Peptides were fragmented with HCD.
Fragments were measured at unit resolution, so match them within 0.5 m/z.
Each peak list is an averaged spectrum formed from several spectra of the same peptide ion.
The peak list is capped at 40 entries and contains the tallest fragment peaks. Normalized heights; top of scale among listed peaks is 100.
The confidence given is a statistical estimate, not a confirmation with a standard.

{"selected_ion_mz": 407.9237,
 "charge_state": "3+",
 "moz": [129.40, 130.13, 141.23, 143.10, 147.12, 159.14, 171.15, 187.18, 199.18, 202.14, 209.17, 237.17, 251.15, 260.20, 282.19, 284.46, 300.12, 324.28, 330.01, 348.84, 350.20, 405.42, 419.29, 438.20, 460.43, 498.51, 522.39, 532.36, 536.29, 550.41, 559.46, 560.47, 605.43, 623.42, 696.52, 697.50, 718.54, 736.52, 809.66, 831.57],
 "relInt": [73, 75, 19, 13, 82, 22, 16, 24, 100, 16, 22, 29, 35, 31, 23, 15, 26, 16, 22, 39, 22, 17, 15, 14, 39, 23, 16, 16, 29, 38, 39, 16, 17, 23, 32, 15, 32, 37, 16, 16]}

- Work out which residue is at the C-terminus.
  K (lysine).

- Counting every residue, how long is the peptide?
  The peptide is 11 residues long.

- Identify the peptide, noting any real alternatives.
  LLGELHVSLLK
Confidence: 99%

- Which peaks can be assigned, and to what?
  y1: 147.12
y2: 260.20
y3++: 187.18
y4: 460.43
y5: 559.46
y6: 696.52
y6++: 348.84
y7: 809.66
y7++: 405.42
y9++: 498.51
b3: 284.46
b2-H2O: 209.17
b8-H2O: 831.57
a2: 199.18
y5 M+1: 560.47
y6 M+1: 697.50

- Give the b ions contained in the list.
  b3.

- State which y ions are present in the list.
  y1, y2, y3, y4, y5, y6, y7 and y9.

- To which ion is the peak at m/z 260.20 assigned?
  m/z 260.20 corresponds to y2, i.e. the last 2 residues (LK), charge 1+.